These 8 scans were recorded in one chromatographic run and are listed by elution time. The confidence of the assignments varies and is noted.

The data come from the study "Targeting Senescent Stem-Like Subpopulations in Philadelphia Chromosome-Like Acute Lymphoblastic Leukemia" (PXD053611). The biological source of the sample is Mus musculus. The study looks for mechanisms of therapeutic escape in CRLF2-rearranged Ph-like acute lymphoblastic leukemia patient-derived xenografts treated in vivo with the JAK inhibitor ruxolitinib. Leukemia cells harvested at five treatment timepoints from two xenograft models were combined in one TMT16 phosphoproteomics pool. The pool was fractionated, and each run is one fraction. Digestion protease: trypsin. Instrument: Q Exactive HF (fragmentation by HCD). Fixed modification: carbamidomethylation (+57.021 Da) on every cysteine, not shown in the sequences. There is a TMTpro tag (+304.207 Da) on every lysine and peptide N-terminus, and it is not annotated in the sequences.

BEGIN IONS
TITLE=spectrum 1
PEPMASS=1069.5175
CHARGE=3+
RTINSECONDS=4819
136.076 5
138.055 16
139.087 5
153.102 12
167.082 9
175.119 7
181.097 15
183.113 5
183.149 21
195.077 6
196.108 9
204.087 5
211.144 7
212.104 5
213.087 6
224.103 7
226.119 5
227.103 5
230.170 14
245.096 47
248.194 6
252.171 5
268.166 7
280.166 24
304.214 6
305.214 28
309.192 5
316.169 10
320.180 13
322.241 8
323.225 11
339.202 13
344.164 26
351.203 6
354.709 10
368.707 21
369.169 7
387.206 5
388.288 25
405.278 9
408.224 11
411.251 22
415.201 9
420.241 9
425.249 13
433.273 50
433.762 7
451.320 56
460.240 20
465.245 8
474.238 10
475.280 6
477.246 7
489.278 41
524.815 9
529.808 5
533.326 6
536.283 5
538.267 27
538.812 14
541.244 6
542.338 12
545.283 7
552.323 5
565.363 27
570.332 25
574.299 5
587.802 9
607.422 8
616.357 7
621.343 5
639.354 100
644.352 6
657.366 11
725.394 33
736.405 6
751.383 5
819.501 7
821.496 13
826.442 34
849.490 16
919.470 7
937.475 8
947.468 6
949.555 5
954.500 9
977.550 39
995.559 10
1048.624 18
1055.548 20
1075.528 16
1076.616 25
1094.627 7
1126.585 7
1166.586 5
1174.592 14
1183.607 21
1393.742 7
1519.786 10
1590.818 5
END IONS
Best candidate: QHS(ph)PIQVPM(ox)VAGS(ph)PLGATQTCNK as its M+1 isotope
How sure: probable, 85%
Other candidates: QHS(ph)PIQVP(ox)MVAGS(ph)PLGATQTCNK as its M+1 isotope, outside chance, 10%
The site of the modification is ambiguous.
Assignments (first sequence): b3-H3PO4 = 639.35, y1 = 451.32, b1 = 433.27, int. PM(ox) = 245.10, b6-H3PO4++ = 489.28, b6-H3PO4 = 977.55, y4 = 826.44, y3 = 725.39, cleaved tag = 305.21, b6++ = 538.27, y2 = 565.36, int. VPM(ox) = 344.16, b2 = 570.33, b7-H3PO4 = 1076.62, b4-H3PO4++ = 368.71, y8 = 1183.61, int. PI-CO = 183.15, y6 = 1055.55, b5-H3PO4 = 849.49, b6 = 1075.53, b7-H3PO4++ = 538.81, b7 = 1174.59, b5-H3PO4++ = 425.25, int. PIQ = 339.20, b3-H3PO4++ = 320.18, a2 = 542.34, y12-H3PO4 = 1519.79, b5++ = 474.24, a1 = 405.28, int. PM(ox)VA = 415.20, y5 = 954.50, b7++ = 587.80, y5-NH3 = 937.48, y7 = 1126.59, a5 = 919.47, int. PLG = 268.17, int. PI = 211.14, b3++ = 369.17, y10 = 1393.74, b5 = 947.47, b4-H3PO4 = 736.41, b2-H2O = 552.32, y13-H3PO4 = 1590.82, y8-NH3 = 1166.59

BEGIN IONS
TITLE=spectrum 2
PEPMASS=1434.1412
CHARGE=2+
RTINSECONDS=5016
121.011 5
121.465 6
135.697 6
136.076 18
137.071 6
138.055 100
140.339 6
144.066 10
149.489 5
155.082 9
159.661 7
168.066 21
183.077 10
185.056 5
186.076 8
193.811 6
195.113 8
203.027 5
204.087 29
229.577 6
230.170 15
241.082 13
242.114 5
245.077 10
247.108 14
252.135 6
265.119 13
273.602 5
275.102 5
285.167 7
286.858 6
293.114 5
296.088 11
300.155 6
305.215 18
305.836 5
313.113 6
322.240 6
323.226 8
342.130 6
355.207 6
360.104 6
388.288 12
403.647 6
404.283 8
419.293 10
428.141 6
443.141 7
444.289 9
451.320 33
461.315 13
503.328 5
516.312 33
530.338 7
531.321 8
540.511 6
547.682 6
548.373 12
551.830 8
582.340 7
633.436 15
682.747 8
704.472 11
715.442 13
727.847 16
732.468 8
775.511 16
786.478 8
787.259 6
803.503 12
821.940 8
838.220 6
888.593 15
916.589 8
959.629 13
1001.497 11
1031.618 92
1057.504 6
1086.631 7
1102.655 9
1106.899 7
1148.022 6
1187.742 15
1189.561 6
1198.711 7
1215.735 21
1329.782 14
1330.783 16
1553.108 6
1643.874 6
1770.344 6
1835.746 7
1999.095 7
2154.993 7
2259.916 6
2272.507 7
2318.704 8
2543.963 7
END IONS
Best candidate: RSLAALDALNT(ph)DDENDEEEYEA
How sure: favoured, 80%
Other candidates: RSLAALDALNTDDENDEEEY(ph)EA, outside chance, 5%
The site of the modification is ambiguous.
Assignments (first sequence): b7 = 1031.62, b9 = 1215.74, cleaved tag = 305.22, immonium Y = 136.08, b10 M+1 = 1330.78, a5 = 775.51, a9 = 1187.74, a3 = 633.44, a6 = 888.59, b10 = 1329.78, b1 = 461.32, b4-NH3 = 715.44, b5 = 803.50, a4 = 704.47, b8 = 1102.66, b2-NH3 = 531.32, b6 = 916.59, b13-H3PO4++ = 821.94, b4 = 732.47, b5-NH3 = 786.48, b9-NH3 = 1198.71, b2-H2O = 530.34, int. DDE = 360.10, int. ALD = 300.16

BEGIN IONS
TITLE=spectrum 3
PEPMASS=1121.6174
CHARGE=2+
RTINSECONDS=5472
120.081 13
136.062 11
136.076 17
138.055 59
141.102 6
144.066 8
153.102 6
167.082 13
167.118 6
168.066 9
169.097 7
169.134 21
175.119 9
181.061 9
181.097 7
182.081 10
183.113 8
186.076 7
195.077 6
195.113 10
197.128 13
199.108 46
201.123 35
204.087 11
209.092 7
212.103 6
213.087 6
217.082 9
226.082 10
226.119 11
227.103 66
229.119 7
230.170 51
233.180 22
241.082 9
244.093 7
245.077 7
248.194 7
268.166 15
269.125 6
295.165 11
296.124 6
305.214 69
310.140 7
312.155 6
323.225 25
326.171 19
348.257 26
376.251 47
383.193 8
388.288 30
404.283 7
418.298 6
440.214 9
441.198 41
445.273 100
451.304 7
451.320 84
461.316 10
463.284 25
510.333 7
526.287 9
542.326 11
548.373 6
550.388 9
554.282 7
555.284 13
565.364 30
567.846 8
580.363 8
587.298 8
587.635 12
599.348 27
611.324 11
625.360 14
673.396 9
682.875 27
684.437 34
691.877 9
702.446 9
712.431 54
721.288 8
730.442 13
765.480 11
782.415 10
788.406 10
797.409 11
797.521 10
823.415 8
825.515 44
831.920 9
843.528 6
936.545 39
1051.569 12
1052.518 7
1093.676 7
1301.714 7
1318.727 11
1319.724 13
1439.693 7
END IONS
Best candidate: AS(ph)PGLLPVANGNSLNK as its M+2 isotope
How sure: uncertain, 55%
Other candidates: none
Assignments: b2-H3PO4 = 445.27, y1 = 451.32, cleaved tag = 305.21, b5-H3PO4 = 712.43, b1 = 376.25, b6-H3PO4 = 825.52, y6 = 936.55, y2 = 565.36, b4-H3PO4 = 599.35, a1 = 348.26, int. PGL = 268.17, b3-H3PO4 = 542.33, y4 = 765.48

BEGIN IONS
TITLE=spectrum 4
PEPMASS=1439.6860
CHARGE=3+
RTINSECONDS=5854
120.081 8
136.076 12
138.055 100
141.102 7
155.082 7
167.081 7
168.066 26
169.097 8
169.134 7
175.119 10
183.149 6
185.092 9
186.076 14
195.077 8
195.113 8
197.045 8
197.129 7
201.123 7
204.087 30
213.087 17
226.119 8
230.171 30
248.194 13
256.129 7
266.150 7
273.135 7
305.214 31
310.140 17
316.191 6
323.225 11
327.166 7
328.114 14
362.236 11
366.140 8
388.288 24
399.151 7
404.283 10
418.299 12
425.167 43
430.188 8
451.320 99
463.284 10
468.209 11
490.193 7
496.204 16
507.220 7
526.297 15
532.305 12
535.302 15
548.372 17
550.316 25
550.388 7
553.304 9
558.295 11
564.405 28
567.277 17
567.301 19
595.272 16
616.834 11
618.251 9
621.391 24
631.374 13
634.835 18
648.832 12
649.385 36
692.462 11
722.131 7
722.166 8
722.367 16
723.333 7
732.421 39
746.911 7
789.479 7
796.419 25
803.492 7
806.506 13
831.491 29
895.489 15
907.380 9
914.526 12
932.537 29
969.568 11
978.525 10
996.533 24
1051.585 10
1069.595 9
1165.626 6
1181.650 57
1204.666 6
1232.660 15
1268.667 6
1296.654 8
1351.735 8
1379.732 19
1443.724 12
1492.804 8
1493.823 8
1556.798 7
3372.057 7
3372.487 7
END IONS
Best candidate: GTSVM(ox)VTHYFLPPDDAVQSDDDS(ph)GTVPDYNQLK as its M+1 isotope
How sure: uncertain, 40%
Other candidates: GTSVM(ox)VTHYFLPPDDAVQS(ph)DDDSGTVPDYNQLK as its M+1 isotope, uncertain, 40%; GTSVM(ox)VTHYFLPPDDAVQSDDDSGT(ph)VPDYNQLK as its M+1 isotope, outside chance, 20%
The site of the modification is ambiguous.
Assignments (first sequence): y1 = 451.32, y7 = 1181.65, int. PPDD = 425.17, b5-CH4SO = 732.42, b4 = 649.39, cleaved tag = 305.21, b7-CH4SO = 932.54, b6-CH4SO = 831.49, y2 = 564.41, b3 = 550.32, b5 = 796.42, a4 = 621.39, b7 = 996.53, b8++ = 567.30, b10-CH4SO = 1379.73, int. PPD = 310.14, int. PPDDA = 496.20, b10++ = 722.37, int. PPDDAV = 595.27, b6 = 895.49, b9-CH4SO = 1232.66, int. PDD = 328.11, y4 = 806.51, b4-H2O = 631.37, b10 = 1443.72, immonium Y = 136.08, b3-H2O = 532.31, b9++ = 648.83, b8-H2O++ = 558.30, y5 = 969.57, b1 = 362.24, y3 = 692.46, b7-H2O = 978.53, b2 = 463.28, b8-CH4SO = 1069.60, int. PDYNQ = 618.25, b11-CH4SO = 1492.80, b9 = 1296.65, immonium F = 120.08, y4-NH3 = 789.48, int. PDYN = 490.19, b11 = 1556.80, int. PDDA = 399.15, a9 = 1268.67

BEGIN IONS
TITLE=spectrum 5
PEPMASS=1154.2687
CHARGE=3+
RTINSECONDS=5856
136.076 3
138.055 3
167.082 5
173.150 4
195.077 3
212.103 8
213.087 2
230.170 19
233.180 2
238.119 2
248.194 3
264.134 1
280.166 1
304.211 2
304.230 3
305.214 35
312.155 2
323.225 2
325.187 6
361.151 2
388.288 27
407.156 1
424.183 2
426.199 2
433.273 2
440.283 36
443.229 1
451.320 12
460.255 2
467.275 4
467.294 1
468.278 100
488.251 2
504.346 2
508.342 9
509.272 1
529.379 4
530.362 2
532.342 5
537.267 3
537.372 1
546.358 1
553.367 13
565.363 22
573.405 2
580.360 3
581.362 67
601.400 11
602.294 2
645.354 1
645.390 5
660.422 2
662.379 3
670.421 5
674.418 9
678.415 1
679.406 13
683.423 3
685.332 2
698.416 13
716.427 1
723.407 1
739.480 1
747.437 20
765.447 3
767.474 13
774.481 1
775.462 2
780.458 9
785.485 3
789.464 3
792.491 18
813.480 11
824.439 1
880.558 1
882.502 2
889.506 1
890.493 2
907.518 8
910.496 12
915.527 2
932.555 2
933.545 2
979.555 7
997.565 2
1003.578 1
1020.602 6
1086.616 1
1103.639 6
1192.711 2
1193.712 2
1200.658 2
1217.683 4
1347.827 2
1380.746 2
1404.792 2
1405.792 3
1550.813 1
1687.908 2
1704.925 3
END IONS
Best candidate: YLPS(ph)PAKPDPNLYNT(ph)LDLNGGK as its M+1 isotope
How sure: secure, 99%
Other candidates: none
Assignments: b1 = 468.28, b2 = 581.36, a1 = 440.28, cleaved tag = 305.21, y3 = 565.36, b4-H3PO4 = 747.44, y5 = 792.49, y4 = 679.41, a2 = 553.37, y1 = 451.32, int. PAKPD = 813.48, int. PAK = 601.40, b7-H3PO4++ = 674.42, b9-H3PO4++ = 780.46, y2 = 508.34, y6 = 907.52, int. PN = 212.10, y7 = 1020.60, int. PNL = 325.19, y8-H3PO4 = 1103.64, int. KPD = 645.39, y9-H3PO4 = 1217.68, y13-H3PO4 = 1704.93, y4-NH3 = 662.38, immonium Y = 136.08, int. PDPNL = 537.27, y5-NH3 = 775.46, int. PD = 213.09, int. PNLYN = 602.29, y10-H3PO4 = 1380.75, b6-H3PO4 = 915.53, b7-H3PO4 = 1347.83, int. PNLY = 488.25, y6-NH3 = 890.49, int. AK = 504.35, int. KP = 530.36, int. PDPN = 424.18, b3 = 678.42, int. AKPD = 716.43, y6-H2O = 889.51, y7-NH3 = 1003.58, b7++ = 723.41

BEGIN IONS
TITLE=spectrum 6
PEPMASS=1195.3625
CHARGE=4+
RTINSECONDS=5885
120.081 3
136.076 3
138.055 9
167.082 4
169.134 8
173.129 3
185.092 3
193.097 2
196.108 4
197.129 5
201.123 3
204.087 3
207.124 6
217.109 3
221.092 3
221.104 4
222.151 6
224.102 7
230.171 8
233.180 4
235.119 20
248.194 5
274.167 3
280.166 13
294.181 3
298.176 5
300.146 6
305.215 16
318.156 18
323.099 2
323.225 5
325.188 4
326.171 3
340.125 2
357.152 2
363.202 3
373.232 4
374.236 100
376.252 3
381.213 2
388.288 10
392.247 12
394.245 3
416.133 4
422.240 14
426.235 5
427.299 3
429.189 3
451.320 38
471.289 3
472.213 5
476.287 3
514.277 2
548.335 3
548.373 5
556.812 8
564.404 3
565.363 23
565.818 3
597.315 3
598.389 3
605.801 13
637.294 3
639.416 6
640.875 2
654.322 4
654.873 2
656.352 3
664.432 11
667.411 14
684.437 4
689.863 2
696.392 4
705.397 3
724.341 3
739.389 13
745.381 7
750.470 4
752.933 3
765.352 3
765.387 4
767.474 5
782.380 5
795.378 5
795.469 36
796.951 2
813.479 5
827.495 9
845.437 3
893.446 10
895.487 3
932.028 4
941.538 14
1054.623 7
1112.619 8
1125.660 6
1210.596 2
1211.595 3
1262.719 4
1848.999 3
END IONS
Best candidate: S(ph)PPVQPHT(ph)PVTISLGTAPSLQNNQPVEFNHAINYVNK as its M+1 isotope
How sure: favoured, 75%
Other candidates: none
Assignments: y1 = 451.32, b5-H3PO4 = 795.47, y2 = 565.36, cleaved tag = 305.22, b4-H3PO4 = 667.41, y5 = 941.54, int. PPVQ = 422.24, int. PVT-H2O = 280.17, b8-H3PO4++ = 605.80, y3 = 664.43, b5 = 893.45, y4 = 827.50, y6 = 1054.62, y7 = 1125.66, b1 = 472.21, int. PSLQ = 426.24, int. PVT = 298.18, int. PHT(ph) = 416.13, y8 = 1262.72, b4 = 765.39, int. PVQ = 325.19, b9-H3PO4++ = 654.32, y13 = 1849.00, b2-H3PO4 = 471.29, y2-NH3 = 548.34, int. PPVQPH = 656.35, immonium Y = 136.08, int. PPV = 294.18, immonium F = 120.08, int. PVE = 326.17, int. PVEFNH = 724.34, b8-H3PO4 M+1 = 1211.60, b8-H3PO4 = 1210.60, int. QNN = 357.15

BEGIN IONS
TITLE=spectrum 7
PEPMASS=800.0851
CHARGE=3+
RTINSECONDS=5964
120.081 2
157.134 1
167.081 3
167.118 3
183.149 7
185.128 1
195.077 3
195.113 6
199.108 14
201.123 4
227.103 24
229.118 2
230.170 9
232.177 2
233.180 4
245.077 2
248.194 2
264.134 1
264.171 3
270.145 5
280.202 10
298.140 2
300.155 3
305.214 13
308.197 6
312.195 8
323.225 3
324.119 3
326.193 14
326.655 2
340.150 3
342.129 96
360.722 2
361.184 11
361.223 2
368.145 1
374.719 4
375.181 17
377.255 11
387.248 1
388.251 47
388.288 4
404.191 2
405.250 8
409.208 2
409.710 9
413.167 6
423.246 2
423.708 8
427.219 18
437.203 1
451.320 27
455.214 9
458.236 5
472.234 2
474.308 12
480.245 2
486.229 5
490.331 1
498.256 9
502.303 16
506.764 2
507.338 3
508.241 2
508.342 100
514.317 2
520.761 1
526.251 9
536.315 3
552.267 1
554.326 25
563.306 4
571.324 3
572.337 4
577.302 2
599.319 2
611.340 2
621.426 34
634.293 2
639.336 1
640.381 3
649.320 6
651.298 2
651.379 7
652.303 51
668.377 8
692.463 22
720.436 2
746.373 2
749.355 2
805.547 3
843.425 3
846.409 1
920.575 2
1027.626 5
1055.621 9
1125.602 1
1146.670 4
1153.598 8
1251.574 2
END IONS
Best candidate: no confident match

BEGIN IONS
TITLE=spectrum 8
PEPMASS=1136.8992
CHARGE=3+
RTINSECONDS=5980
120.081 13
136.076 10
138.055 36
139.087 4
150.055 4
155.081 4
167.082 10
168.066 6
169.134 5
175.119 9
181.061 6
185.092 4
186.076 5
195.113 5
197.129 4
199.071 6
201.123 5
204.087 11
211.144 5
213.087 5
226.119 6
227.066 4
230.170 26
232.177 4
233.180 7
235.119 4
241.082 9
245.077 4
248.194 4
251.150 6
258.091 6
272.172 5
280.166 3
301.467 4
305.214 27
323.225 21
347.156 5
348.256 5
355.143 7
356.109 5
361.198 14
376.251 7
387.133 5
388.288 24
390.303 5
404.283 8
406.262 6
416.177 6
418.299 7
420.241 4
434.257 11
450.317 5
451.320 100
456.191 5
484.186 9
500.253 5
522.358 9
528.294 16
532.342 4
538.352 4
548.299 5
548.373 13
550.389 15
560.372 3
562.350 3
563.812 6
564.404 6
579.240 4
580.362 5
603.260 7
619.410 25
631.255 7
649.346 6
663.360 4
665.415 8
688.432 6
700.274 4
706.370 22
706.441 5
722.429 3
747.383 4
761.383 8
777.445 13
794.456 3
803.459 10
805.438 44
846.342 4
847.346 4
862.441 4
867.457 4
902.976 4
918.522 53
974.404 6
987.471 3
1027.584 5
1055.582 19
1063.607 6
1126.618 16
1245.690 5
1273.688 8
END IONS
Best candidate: ENTGVLHAFPPCEFSQQFLDS(ph)PAK as its M+1 isotope
How sure: probable, 95%
Other candidates: none
Assignments: y1 = 451.32, b6 = 918.52, b5 = 805.44, cleaved tag = 305.21, y3 = 619.41, b4 = 706.37, b7 = 1055.58, b8 = 1126.62, b7++ = 528.29, a5 = 777.45, immonium F = 120.08, b1 = 434.26, y5-H3PO4 = 803.46, int. PPCE = 484.19, y2 = 522.36, b9 = 1273.69, int. PPCEF = 631.26, int. PPC = 355.14, int. PC = 258.09, b8++ = 563.81, b3 = 649.35, int. LH = 251.15, y4-H3PO4 = 688.43, y7-H3PO4 = 1063.61, a1 = 406.26, a7 = 1027.58, int. PP = 195.11, b2 = 548.30, a9 = 1245.69, int. PCE = 387.13, b15-NH3++ = 987.47